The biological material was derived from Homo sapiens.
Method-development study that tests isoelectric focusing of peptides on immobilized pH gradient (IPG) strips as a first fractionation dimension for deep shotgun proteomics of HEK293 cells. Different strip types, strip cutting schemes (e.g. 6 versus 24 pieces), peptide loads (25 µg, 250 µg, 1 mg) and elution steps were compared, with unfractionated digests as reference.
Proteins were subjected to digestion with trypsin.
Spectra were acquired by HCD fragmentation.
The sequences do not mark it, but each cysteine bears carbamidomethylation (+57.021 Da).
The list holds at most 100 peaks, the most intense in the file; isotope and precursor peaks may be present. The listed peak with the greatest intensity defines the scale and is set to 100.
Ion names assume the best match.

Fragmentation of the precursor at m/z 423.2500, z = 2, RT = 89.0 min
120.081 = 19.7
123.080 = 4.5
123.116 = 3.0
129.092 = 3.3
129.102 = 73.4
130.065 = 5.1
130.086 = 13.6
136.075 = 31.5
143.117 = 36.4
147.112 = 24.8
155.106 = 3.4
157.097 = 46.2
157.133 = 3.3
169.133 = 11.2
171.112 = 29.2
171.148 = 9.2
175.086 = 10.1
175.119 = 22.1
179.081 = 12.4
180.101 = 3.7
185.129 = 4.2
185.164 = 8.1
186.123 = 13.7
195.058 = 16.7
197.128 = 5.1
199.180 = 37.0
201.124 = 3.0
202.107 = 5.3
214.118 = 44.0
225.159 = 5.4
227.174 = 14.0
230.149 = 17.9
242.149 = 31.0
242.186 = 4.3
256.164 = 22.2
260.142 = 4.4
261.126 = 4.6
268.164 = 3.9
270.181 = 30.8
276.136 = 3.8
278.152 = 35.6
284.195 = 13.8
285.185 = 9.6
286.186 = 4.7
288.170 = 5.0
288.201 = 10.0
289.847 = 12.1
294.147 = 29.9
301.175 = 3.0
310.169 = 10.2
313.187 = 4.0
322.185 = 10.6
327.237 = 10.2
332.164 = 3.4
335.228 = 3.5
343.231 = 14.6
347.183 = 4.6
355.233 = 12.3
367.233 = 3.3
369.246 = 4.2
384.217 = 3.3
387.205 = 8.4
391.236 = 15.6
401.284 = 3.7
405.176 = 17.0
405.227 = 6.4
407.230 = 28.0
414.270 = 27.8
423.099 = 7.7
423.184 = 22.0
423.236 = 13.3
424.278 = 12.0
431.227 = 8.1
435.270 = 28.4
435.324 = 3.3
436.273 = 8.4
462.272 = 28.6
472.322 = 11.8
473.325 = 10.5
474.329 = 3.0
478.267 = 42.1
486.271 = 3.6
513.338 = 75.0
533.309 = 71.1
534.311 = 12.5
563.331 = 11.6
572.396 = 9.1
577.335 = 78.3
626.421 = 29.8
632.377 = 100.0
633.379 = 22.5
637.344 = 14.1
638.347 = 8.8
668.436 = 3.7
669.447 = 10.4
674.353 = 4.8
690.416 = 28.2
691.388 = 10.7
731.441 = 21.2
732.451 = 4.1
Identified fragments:
147.112  y1
278.152  y2
391.236  y3
462.272  y4
533.309  y5
632.377  y6
731.441  y7
214.118  b2
313.187  b3
129.102  y1-H2O
130.086  y1-NH3
260.142  y2-H2O
261.126  y2-NH3
186.123  a2
242.149  VAA internal
256.164  AAL internal
270.181  VVA internal
355.233  VAAL internal
387.205  AALM internal
534.311  y5 13C
633.379  y6 13C
732.451  y7 13C
Proposed peptide: [+43.0058]-AVVAALMK
Probability: 0.90
Alternative assignments: n/a
Chemical formula: C37H68N10O10S | Bonds covered: 7 of 7 | Protein match: Signal recognition particle receptor subunit alpha (SRPRA, P08240) | Protein's organism: Homo sapiens